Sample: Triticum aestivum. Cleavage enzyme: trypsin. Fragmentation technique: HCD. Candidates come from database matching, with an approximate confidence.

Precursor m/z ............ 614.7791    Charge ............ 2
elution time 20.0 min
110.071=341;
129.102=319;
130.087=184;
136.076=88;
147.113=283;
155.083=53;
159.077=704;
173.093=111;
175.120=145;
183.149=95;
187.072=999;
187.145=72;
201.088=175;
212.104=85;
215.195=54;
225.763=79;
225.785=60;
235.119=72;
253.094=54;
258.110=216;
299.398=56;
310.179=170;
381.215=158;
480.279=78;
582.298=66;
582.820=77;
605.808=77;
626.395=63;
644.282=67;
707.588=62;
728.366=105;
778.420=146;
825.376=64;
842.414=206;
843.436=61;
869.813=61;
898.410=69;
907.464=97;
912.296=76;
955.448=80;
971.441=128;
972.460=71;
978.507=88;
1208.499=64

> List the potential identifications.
{"DAAENTM[Oxidation]VAYK": 0.99}

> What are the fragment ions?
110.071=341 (?);
129.102=319 (y1-H2O);
130.087=184 (y1-NH3);
136.076=88 (immonium Y);
147.113=283 (y1);
155.083=53 (?);
159.077=704 (a2);
173.093=111 (internal AE-CO);
175.120=145 (?);
183.149=95 (?);
187.072=999 (b2);
187.145=72 (?);
201.088=175 (internal AE);
212.104=85 (?);
215.195=54 (?);
225.763=79 (?);
225.785=60 (?);
235.119=72 (?);
253.094=54 (?);
258.110=216 (b3);
299.398=56 (?);
310.179=170 (y2);
381.215=158 (y3);
480.279=78 (y4);
582.298=66 (?);
582.820=77 (?);
605.808=77 (?);
626.395=63 (?);
644.282=67 (?);
707.588=62 (?);
728.366=105 (y6);
778.420=146 (?);
825.376=64 (y7-NH3);
842.414=206 (y7);
843.436=61 (?);
869.813=61 (?);
898.410=69 (?);
907.464=97 (?);
912.296=76 (?);
955.448=80 (?);
971.441=128 (y8);
972.460=71 (?);
978.507=88 (?);
1208.499=64 (?)

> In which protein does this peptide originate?
14-3-3 domain-containing protein (CFC21_039549, A0A9R1FFN9), residues 150 to 160 (other genes whose proteins hold it: 8).

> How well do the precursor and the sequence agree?
Theory gives m/z 614.7794; the error is then -0.4 ppm.

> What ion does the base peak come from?
m/z 187.072 corresponds to b2, i.e. the first 2 residues (DA), charge 1+.